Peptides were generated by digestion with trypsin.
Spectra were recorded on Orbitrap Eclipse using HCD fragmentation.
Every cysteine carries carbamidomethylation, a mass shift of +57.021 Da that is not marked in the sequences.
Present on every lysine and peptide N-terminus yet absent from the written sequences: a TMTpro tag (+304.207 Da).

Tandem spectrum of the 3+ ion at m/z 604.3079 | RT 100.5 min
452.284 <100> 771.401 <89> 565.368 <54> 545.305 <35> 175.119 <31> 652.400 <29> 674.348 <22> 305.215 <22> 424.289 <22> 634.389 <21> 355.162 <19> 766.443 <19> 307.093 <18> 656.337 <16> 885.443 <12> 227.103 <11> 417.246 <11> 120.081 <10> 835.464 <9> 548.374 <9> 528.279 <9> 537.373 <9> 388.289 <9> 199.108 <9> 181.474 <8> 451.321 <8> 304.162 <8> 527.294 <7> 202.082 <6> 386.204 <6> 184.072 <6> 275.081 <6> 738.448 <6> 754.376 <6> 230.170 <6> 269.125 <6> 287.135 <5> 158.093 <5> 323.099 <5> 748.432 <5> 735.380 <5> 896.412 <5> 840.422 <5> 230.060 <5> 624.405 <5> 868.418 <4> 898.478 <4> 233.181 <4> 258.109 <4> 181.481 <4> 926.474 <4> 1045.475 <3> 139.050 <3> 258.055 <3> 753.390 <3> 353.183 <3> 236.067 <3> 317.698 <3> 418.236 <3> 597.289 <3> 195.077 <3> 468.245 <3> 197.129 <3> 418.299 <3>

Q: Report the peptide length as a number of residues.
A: Residue count: 12.

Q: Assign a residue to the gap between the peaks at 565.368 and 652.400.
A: Difference 87.032, in line with serine (S) (residue mass 87.032).

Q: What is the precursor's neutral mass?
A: It comes to 1809.902 Da, via (m/z − 1.00728) × 3.

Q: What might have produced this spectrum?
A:
- FLSNCNPEQLER: 99%

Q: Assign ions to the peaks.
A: Imm-F = 120.081, y1-NH3 = 158.093, y1 = 175.119, int. SN-H2O = 184.072, int. PE-CO = 199.108, int. SN = 202.082, int. PE = 227.103, int. EQ = 258.109, int. NC = 275.081, y2-NH3 = 287.135, y2 = 304.162, intact tag = 305.215, int. PEQ = 355.162, y6++ = 386.204, y3 = 417.246, a1 = 424.289, b1 = 452.284, int. PEQL = 468.245, y4-H2O = 527.294, y4-NH3 = 528.279, a2 = 537.373, y4 = 545.305, b2 = 565.368, int. PEQLE = 597.289, a3 = 624.405, b3-H2O = 634.389, b3 = 652.400, y5-H2O = 656.337, y5 = 674.348, a4 = 738.448, b4-H2O = 748.432, y6-H2O = 753.390, y6-NH3 = 754.376, b4 = 766.443, y6 = 771.401, y7-NH3 = 868.418, y7 = 885.443, a5 = 898.478, b5 = 926.474, y8 = 1045.475

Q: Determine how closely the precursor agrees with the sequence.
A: m/z (calc) = 604.3074; error = +0.8 ppm.

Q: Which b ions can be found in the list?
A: b1, b2, b3, b4 and b5.